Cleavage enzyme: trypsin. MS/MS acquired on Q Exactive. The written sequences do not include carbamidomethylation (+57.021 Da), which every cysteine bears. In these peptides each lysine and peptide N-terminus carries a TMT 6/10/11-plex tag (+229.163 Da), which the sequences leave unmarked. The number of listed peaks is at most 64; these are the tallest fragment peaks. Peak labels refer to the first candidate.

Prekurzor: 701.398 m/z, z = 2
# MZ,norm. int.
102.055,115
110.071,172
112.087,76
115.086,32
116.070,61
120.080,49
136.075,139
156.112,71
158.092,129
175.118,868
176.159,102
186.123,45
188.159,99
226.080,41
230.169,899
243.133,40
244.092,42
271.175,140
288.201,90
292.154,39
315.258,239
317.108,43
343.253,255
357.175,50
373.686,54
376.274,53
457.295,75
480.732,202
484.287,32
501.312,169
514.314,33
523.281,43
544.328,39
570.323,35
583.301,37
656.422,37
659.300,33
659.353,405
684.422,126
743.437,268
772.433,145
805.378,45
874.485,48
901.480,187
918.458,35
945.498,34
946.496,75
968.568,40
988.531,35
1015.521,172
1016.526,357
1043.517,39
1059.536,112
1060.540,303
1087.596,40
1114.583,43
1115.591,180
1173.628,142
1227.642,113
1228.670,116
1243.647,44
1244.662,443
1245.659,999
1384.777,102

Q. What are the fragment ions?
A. 230.17 intact tag, 175.12 y1+, 659.35 b4+, 743.44 y6+, 343.25 b1+, 315.26 a1+, 901.48 b6+, 1015.52 b7+, 501.31 y4+, 772.43 b5+, 271.18 y2-NH3+, 158.09 y1-NH3+, 102.06 imm. E, 1059.54 y9+, 288.20 y2+, 112.09 imm. R-NH3, 457.30 b2+, 357.18 int. LEN, 1114.58 b8+, 317.11 int. NSD, 544.33 b3+, 945.50 y8+, 484.29 y4-NH3+

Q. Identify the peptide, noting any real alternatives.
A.
1. INSDLENVLR [0.99]

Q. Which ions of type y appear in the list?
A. y1, y2, y4, y6, y8 and y9.